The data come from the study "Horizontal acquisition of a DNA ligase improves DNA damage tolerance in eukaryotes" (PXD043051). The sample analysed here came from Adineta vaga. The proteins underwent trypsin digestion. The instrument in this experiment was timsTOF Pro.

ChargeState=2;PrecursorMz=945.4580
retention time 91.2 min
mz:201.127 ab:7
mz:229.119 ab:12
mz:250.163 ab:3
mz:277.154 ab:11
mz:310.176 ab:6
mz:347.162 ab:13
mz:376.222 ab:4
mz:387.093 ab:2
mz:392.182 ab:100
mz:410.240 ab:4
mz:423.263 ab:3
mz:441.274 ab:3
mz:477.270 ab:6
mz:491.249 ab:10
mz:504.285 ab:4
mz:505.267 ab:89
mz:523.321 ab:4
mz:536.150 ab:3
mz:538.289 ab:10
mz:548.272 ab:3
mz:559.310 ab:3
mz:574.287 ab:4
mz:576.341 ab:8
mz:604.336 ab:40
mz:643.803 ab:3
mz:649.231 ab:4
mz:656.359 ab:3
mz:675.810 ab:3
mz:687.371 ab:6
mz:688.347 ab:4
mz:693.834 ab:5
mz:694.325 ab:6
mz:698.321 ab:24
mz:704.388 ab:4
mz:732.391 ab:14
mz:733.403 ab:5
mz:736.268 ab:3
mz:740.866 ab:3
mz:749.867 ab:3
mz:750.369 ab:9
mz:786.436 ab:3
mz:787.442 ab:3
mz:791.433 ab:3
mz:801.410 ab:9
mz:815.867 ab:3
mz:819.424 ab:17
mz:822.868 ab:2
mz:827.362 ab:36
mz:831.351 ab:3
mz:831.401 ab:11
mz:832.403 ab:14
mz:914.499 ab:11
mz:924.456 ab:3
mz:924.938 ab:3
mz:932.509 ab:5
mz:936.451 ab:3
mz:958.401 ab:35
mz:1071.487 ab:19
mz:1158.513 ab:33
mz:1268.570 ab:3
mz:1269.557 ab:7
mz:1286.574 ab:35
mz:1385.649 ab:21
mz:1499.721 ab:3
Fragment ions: y2 +YK (310.176) | y3 +L (423.263) | y4 +D (538.289) | y5 +C(cam) (698.321) | y6 +E (827.362) | y7 +M (958.401) | y8 +L (1071.487) | y9 +S (1158.513) | y10 +Q (1286.574) | y11 +V (1385.649) | y12++ +I (749.867) | y13++ +Y (831.401) | b2 +DI (229.119) | b3 +Y (392.182) | b4 +I (505.267) | b5 +V (604.336) | b6 +Q (732.391) | b7 +S (819.424) | b8 +L (932.509) | y10-H2O (1268.570) | y10-NH3 (1269.557) | y12-H2O++ (740.866) | b7-H2O (801.410) | b8-H2O (914.499) | a2 (201.127) | a4 (477.270) | a5 (576.341) | a7 (791.433) | precursor-H2O++ (936.451) | int. IY (277.154) | int. YIV (376.222) | int. YIVQ (504.285) | int. MEC(cam)D (536.150)
Possible peptides:
1. DIYIVQSLMEC(cam)DLYK (very high)
PTMs: carbamidomethylation on C11 | Elemental formula: C84H132N18O27S2 | Precursor mass error: +3.4 ppm | Share of listed intensity explained: 81% | Backbone bonds with an ion: 12 of 14 | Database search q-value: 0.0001 | Neutral mass: 1888.901 Da | Stretches of unproven order: D1-I2, Y14-K15